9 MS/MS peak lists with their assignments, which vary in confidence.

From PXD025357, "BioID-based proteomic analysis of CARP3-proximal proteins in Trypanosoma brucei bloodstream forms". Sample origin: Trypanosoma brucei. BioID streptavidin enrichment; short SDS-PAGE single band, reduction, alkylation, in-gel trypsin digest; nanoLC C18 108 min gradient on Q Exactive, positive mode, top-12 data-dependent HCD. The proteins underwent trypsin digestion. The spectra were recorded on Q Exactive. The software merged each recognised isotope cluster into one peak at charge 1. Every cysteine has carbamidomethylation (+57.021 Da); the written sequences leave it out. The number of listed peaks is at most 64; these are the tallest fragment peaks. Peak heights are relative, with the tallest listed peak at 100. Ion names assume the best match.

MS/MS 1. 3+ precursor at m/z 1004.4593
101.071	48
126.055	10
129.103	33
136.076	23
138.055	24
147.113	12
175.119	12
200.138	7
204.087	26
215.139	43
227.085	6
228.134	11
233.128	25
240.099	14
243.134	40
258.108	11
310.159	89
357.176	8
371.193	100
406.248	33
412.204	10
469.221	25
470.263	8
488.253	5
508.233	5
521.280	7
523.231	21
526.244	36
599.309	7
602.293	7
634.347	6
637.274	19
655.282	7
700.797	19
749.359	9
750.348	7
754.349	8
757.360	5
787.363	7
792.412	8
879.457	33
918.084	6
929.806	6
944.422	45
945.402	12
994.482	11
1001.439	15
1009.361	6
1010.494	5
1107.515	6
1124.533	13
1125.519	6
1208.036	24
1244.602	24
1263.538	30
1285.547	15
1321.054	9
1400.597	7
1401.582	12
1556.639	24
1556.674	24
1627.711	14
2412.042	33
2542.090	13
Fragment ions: 371.19 (b3), 101.07 (Q immonium), 944.42 (y17^2), 215.14 (a2), 243.13 (b2), 526.24 (internal GK(+226.08)N), 879.46 (y8), 129.10 (y1-H2O), 406.25 (y3), 469.22 (internal K(+226.08)N), 1556.67 (y14), 136.08 (Y immonium), 700.80 (y12^2), 1285.55 (y11), 1001.44 (y18^2), 1627.71 (y15), 240.10 (internal EQ-H2O), 2542.09 (y21), 1124.53 (b8), 147.11 (y1), 258.11 (internal EQ), 994.48 (y9), 228.13 (internal QV), 412.20 (internal GK(+226.08)), 470.26 (b4), 357.18 (internal EQV), 602.29 (b9-H2O^2), 599.31 (b5), 521.28 (y4), 655.28 (internal EGK(+226.08)N), 200.14 (internal QV-CO), 1400.60 (y12), 1107.52 (b8-NH3), 634.35 (y5), 1125.52 (y10), 488.25 (internal LDMK), 1010.49 (b7)
Peptide: IEQVEGK(+226.08)NPYAGVDCMDSGTLDMKK (prob. 90%)

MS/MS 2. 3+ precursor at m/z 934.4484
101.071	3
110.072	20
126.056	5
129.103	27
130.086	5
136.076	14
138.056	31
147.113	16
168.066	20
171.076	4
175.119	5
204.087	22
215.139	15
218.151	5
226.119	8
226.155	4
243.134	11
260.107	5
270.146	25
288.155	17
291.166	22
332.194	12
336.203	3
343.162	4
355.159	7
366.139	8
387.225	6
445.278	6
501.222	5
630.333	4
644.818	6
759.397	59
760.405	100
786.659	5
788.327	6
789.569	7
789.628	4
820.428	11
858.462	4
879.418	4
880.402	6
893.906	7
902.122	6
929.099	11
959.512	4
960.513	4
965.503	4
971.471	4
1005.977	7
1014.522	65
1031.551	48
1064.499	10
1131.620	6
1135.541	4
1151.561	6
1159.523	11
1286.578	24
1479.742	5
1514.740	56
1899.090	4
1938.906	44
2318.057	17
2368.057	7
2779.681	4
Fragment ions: 1014.52 (y9), 1514.74 (y13), 129.10 (y1-H2O), 1286.58 (b11), 110.07 (H immonium), 2318.06 (y20), 147.11 (y1), 332.19 (y3), 1159.52 (y20^2), 893.91 (b15^2), 355.16 (internal PQE), 1151.56 (y10), 644.82 (y11^2), 445.28 (y4), 501.22 (internal PEHH), 218.15 (y2), 130.09 (y1-NH3), 226.16 (b2), 101.07 (Q immonium), 336.20 (b3-H2O)
Peptide: KPQEPSFELDDPEHHPNQTELNAK with an M+1 precursor (prob. 90%)

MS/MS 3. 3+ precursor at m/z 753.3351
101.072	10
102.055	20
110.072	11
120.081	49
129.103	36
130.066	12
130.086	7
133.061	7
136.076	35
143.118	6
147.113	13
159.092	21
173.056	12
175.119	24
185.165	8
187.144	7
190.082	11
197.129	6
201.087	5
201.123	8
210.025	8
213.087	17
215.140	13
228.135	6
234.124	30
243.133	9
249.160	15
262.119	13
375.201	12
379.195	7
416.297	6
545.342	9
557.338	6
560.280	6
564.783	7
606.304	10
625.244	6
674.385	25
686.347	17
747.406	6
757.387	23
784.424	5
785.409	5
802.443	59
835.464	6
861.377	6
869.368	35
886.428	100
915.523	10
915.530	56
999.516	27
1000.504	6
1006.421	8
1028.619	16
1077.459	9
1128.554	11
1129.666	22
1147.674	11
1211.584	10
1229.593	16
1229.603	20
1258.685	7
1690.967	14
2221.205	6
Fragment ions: 120.08 (F immonium), 129.10 (y1-H2O), 869.37 (y7), 234.12 (a2), 159.09 (W immonium), 102.06 (E immonium), 262.12 (b2), 147.11 (y1), 375.20 (b3), 110.07 (H immonium), 1077.46 (y9), 1006.42 (y8), 130.09 (y1-NH3), 625.24 (y5), 861.38 (y14^2)
Peptide: NFLCTEWDIAHPFSCACK with an M+2 precursor (prob. 90%)

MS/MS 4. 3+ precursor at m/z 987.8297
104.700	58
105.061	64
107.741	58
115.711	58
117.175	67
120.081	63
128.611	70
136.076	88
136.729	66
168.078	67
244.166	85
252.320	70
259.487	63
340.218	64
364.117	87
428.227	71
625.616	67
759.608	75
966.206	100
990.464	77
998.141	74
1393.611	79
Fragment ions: 136.08 (Y immonium), 364.12 (b3), 244.17 (y2), 990.46 (y9), 120.08 (F immonium)
Peptide: SM(+15.99)ELTGLSIFPSQYVLSVEQTTTDAPK with an M+3 precursor (prob. 40%); else anything else (prob. 60%)

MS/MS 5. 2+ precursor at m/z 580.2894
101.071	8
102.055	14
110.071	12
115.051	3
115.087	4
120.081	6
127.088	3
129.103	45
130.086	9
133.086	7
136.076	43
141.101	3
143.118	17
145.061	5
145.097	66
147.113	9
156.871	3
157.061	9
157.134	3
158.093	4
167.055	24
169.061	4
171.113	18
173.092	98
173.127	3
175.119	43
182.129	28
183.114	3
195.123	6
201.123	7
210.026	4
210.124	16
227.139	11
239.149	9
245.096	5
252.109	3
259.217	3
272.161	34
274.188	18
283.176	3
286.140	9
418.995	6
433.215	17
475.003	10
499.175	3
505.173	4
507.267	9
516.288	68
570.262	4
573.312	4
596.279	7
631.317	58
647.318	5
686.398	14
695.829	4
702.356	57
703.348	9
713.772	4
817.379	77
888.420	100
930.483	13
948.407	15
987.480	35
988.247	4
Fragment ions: 888.42 (y9), 173.09 (b2), 817.38 (y8), 516.29 (y5), 145.10 (a2), 631.32 (y6), 702.36 (y7), 175.12 (y1), 987.48 (y10), 272.16 (b3), 171.11 (internal AV), 143.12 (internal AV-CO), 286.14 (internal VAD), 101.07 (Q immonium), 158.09 (y1-NH3), 115.05 (internal GG)
Peptide: TAVADAN(+0.98)GGVQR (prob. 98%)

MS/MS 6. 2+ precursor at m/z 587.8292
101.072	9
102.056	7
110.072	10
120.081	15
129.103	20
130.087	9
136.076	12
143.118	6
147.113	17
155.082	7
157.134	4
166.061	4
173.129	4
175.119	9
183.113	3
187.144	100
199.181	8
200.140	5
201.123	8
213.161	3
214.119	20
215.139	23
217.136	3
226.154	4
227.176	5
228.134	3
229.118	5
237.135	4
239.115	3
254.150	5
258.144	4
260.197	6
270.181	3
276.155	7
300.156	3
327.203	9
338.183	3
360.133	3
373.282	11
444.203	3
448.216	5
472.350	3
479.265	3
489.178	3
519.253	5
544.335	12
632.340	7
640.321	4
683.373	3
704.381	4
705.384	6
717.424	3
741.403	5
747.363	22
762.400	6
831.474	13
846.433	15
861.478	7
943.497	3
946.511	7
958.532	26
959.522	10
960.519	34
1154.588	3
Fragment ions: 187.14 (a2), 960.52 (y8), 215.14 (b2), 129.10 (y1-H2O), 147.11 (y1), 831.47 (y7), 373.28 (y3), 130.09 (y1-NH3), 102.06 (E immonium), 260.20 (y2), 472.35 (y4), 360.13 (internal NNM), 489.18 (internal ENNM), 943.50 (y8-NH3)
Peptide: TLENNMVLLK (prob. 99%)

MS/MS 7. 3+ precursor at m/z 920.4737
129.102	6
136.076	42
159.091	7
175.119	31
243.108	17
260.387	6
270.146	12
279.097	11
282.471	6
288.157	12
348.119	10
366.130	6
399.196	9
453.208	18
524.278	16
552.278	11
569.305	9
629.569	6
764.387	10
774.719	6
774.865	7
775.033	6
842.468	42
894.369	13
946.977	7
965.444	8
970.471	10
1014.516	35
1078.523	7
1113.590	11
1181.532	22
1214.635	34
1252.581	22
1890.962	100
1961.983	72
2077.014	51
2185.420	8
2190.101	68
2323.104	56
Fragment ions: 1890.96 (y18), 1961.98 (y19), 2190.10 (y21), 2077.01 (y20), 842.47 (y7), 1014.52 (y9), 1214.64 (y11), 175.12 (y1), 453.21 (b6-NH3), 243.11 (internal GAN), 552.28 (b7-NH3), 1113.59 (y10), 764.39 (b17-NH3^2), 569.31 (b7)
Peptide: IGGGANVIDAPAGSHNLTVGDSPIEQLR with an M+1 precursor (prob. 90%)

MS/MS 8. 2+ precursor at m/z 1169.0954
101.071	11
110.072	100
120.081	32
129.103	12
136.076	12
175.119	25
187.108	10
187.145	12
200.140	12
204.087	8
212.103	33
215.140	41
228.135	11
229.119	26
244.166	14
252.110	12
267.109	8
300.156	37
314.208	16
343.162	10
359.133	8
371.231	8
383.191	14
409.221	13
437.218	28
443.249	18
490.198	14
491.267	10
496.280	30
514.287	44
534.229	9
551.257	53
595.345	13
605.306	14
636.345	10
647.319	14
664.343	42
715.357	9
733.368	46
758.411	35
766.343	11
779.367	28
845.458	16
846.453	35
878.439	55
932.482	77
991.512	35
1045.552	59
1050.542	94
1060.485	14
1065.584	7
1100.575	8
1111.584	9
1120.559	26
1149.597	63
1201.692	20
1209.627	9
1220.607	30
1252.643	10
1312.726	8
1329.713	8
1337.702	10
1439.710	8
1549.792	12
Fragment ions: 1050.54 (y9), 1149.60 (y10), 733.37 (y6), 514.29 (b5), 215.14 (b2), 300.16 (internal VEA), 846.45 (y7), 120.08 (F immonium), 496.28 (b5-H2O), 443.25 (b4), 314.21 (b3), 605.31 (y5), 595.35 (b6-H2O), 200.14 (y2-H2O), 187.15 (a2), 129.10 (y1-H2O), 101.07 (Q immonium), 491.27 (y4)
Peptide: TIVEAVSSDADVVGFIQNCLAK with an M+1 precursor (prob. 99%)

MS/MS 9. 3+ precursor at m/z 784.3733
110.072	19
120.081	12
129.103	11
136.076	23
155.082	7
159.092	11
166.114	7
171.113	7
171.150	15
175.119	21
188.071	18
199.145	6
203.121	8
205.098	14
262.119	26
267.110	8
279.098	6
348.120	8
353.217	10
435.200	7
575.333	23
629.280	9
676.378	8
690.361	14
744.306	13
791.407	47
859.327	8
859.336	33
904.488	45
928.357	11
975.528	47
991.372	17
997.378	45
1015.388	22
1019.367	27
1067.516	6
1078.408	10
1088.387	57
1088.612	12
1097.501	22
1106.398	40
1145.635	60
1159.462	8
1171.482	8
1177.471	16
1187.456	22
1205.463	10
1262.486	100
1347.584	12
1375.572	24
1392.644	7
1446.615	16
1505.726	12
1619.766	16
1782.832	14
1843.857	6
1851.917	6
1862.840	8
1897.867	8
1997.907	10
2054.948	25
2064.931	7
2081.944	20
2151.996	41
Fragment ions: 1262.49 (b11), 1145.64 (y10), 1088.39 (b9-H2O), 791.41 (y6), 975.53 (y8), 904.49 (y7), 1106.40 (b9), 859.34 (b7), 1019.37 (b8), 1375.57 (b12), 575.33 (y4), 136.08 (Y immonium), 1097.50 (y19^2), 1187.46 (b10-H2O), 175.12 (y1), 110.07 (H immonium), 991.37 (a8), 1177.47 (a10), 1446.62 (b13), 690.36 (y5), 744.31 (b6), 1347.58 (a12), 1088.61 (y9), 159.09 (W immonium), 1205.46 (b10), 1078.41 (a9), 629.28 (b5), 171.11 (internal GL), 435.20 (b3), 279.10 (internal YD)
Peptide: RYDGHDDCSVGLALTDTWIR with an M+1 precursor (prob. 90%)